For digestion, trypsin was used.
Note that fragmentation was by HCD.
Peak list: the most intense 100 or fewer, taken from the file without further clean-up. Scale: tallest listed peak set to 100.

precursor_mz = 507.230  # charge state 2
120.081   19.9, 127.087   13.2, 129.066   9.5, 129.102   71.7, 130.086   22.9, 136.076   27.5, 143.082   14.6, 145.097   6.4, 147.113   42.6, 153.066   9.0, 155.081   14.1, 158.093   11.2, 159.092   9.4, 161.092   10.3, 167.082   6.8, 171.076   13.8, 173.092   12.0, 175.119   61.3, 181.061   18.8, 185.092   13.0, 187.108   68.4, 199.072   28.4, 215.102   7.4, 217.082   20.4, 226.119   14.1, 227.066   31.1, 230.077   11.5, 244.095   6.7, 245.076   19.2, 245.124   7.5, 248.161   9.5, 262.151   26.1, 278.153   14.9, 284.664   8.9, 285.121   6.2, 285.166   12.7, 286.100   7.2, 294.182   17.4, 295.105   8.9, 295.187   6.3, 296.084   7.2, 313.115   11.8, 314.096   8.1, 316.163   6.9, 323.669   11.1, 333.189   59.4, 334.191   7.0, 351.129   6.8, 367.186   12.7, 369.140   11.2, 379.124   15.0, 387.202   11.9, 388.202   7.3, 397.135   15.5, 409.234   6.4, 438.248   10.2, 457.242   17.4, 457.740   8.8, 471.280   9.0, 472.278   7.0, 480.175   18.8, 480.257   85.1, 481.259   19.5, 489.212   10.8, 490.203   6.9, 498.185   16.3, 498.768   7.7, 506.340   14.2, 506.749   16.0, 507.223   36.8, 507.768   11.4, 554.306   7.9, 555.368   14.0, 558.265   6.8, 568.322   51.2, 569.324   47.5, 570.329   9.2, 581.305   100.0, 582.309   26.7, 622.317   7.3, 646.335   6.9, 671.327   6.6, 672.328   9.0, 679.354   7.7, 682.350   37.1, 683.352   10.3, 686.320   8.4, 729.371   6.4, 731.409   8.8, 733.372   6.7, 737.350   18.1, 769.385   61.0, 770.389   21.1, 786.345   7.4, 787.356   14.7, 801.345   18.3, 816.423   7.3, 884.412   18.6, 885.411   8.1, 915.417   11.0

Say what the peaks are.
y1+ +R	175.119
y2+ +S	262.151
y3+ +A	333.189
y4+ +F	480.257
y5+ +T	581.305
y6+ +T	682.350
y7+ +S	769.385
y8+ +D	884.412
b2+ +ED	245.076
y1-NH3+	158.093
y2-NH3+	245.124
y3-NH3+	316.163
b2-H2O+	227.066
b3-H2O+	314.096
a2+	217.082
immonium F	120.081
y3+ 13C	334.191
y4+ 13C	481.259
y5+ 13C	582.309
y6+ 13C	683.352
y7+ 13C	770.389
y8+ 13C	885.411

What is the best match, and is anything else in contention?
EDSTTFASR - 0.99